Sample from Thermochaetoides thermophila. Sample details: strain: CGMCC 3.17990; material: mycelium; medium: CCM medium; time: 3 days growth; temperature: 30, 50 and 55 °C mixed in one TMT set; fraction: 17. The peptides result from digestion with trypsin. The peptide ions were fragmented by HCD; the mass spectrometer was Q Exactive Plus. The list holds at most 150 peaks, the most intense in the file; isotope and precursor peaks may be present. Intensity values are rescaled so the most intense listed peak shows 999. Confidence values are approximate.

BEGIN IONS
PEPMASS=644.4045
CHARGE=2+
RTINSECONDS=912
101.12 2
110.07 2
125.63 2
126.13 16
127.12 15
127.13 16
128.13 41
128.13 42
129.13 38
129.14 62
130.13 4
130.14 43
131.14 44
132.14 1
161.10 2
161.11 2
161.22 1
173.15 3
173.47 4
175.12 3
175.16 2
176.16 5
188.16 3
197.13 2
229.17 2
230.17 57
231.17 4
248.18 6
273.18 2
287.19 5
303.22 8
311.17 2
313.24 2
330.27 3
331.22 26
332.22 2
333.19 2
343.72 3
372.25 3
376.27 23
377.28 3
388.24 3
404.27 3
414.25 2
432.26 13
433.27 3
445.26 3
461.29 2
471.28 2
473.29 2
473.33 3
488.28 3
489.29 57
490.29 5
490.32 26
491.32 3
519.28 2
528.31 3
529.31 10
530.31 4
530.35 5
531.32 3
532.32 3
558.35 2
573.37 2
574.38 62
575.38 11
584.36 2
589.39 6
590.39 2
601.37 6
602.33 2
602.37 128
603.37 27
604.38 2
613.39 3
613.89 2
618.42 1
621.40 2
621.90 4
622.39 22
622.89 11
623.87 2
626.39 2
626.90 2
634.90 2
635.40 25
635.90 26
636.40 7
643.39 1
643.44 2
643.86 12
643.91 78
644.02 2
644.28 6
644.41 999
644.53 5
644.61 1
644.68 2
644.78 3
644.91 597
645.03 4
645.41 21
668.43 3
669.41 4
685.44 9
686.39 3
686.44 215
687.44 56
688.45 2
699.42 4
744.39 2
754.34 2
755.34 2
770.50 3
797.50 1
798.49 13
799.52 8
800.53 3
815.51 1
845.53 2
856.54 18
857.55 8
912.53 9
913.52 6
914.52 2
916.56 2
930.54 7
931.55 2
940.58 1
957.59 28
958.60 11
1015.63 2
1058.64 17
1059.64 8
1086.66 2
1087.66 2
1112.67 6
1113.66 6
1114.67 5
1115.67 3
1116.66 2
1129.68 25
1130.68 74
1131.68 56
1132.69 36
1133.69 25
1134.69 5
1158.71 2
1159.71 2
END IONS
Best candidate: [+229.1629]-TTGIPVNK[+229.1629]
Conf.: almost certain
Modifications: a TMT 6/10/11-plex tag on the N-terminus and a TMT 6/10/11-plex tag on K8; Formula: C52[13C]8H104N12[15N]2O16; Calculated monoisotopic mass: 1286.7964 Da; Precursor mass error: -1.5 ppm; Matched intensity: 65%; Bond coverage: 7 of 7; Source protein: Putative heat shock protein (CTHT_0058070, G0SCQ6); Protein's organism: Chaetomium thermophilum
Explained peaks: reporter ion 126.13 | reporter ion 127.12 | reporter ion 127.13 | reporter ion 128.13 | reporter ion 128.13 | reporter ion 129.13 | reporter ion 129.14 | reporter ion 130.13 | reporter ion 130.14 | reporter ion 131.14 | reporter ion M+1 132.14 | internal-PV 197.13 | tag ion 230.17 | tag ion M+1 231.17 | a1 303.22 | internal-PVN 311.17 | b1 331.22 | b1 M+1 332.22 | y4++ 343.72 | y1 376.27 | y1 M+1 377.28 | a2 404.27 | b2-H2O 414.25 | b2 432.26 | b2 M+1 433.27 | a3 461.29 | b3-H2O 471.28 | y2-NH3 473.29 | b3 489.29 | b3 M+1 490.29 | y2 490.32 | y2 M+1 491.32 | a4 574.38 | a4 M+1 575.38 | b4-H2O 584.36 | y3 589.39 | y3 M+1 590.39 | b4 602.37 | b4 M+1 603.37 | b4 M+2 604.38 | p-H2O++ 635.40 | p-NH3++ 635.90 | p-NH3++ M+1 636.40 | p++ 644.41 | y4-H2O 668.43 | y4-NH3 669.41 | y4 686.44 | y4 M+1 687.44 | y4 M+2 688.45 | b5 699.42 | a6 770.50 | b6 798.49 | y5 799.52 | y5 M+1 800.53 | y6 856.54 | y6 M+1 857.55 | b7 912.53 | y7 957.59 | y7 M+1 958.60